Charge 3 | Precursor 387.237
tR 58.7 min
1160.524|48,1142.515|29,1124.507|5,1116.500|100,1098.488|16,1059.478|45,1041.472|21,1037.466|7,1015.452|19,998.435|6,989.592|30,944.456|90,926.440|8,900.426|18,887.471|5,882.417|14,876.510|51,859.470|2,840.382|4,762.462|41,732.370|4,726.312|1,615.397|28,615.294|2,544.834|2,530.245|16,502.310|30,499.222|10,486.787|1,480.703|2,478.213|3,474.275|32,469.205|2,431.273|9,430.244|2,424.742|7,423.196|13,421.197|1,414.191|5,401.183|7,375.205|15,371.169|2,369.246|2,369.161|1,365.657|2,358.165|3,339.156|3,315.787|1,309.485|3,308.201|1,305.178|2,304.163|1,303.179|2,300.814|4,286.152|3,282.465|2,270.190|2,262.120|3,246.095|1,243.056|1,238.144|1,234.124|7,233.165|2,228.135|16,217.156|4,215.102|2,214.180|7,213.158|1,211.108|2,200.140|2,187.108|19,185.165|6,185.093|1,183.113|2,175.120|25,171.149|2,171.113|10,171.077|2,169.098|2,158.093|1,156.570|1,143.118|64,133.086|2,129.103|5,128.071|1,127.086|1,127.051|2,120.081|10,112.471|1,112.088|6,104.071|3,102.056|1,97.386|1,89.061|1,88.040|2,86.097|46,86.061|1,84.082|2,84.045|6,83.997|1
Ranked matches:
* AVINFLAKQR	almost certain, 99%
Molecular formula: C53H90N16O13
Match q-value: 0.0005
Protein match: Abnormal spindle-like microcephaly-associated protein (ASPM, Q8IZT6)
Residues: 1302-1311
Species: Homo sapiens
Order taken from the database: none
Annotation:
- 84.045: imm Q-NH3
- 84.082: imm K-NH3
- 86.097: imm L/I
- 112.088: imm R-NH3
- 120.081: imm F
- 143.118: a2
- 158.093: y1-NH3
- 171.113: b2
- 175.120: y1
- 286.152: y2-NH3
- 303.179: y2
- 308.201: y5^2
- 375.205: internal INF
- 430.244: y7-NH3^2
- 431.273: y3
- 474.275: internal VINF
- 486.787: y8-NH3^2
- 502.310: y4
- 544.834: y9^2
- 615.397: y5
- 762.462: y6
- 876.510: y7
- 989.592: y8

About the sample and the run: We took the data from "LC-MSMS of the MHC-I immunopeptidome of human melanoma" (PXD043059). Sampled organism(s): Homo sapiens. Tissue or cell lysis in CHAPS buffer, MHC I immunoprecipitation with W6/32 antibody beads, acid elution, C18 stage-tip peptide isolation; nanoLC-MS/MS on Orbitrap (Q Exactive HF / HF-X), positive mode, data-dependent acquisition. The sample: extract: MHC class I immunoprecipitated peptides. Protease digestion: not performed.